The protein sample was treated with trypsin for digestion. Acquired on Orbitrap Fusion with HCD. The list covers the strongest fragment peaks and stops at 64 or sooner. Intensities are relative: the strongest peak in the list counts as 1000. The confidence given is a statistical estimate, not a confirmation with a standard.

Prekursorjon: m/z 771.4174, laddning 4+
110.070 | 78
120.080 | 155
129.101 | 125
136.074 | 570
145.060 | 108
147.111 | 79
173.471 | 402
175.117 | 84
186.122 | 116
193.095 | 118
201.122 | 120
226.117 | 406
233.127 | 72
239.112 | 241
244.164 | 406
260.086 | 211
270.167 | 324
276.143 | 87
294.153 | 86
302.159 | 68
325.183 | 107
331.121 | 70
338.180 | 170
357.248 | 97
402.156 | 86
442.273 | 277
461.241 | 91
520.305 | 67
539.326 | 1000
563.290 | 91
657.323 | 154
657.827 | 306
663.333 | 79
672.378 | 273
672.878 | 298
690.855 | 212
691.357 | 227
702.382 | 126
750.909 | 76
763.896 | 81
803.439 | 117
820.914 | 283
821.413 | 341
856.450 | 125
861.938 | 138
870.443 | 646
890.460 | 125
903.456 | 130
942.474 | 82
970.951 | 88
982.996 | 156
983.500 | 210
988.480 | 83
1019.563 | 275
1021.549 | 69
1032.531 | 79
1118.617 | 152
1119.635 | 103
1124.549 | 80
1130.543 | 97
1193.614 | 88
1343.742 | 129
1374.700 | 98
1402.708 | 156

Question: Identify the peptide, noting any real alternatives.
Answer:
1) HTVPQPNQPRPQPYVPQVGETLVYIPK	very high

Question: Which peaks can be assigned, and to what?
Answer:
* 110.070 = imm. H
* 129.101 = y(1)-H2O
* 136.074 = imm. Y
* 147.111 = y(1)
* 239.112 = b(2)
* 244.164 = y(2)
* 325.183 = internal VPQ
* 338.180 = b(3)
* 357.248 = y(3)
* 520.305 = y(4)
* 563.290 = b(5)
* 672.378 = y(12)++
* 672.878 = y(12)++ M+1
* 690.855 = b(12)++
* 691.357 = b(12)++ M+1
* 803.439 = y(14)++
* 820.914 = b(14)++
* 821.413 = b(14)++ M+1
* 861.938 = b(15)-NH3++
* 870.443 = b(15)++
* 982.996 = b(17)++
* 983.500 = b(17)++ M+1
* 1019.563 = y(9)
* 1032.531 = b(18)++
* 1118.617 = y(10)
* 1343.742 = y(12)

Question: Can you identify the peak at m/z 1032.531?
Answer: The peak at m/z 1032.531 is b(18)++: the first 18 residues (HTVPQPNQPRPQPYVPQV), charge 2+.

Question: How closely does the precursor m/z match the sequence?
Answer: The theoretical value, m/z 771.4173, yields a relative error of +0.2 ppm.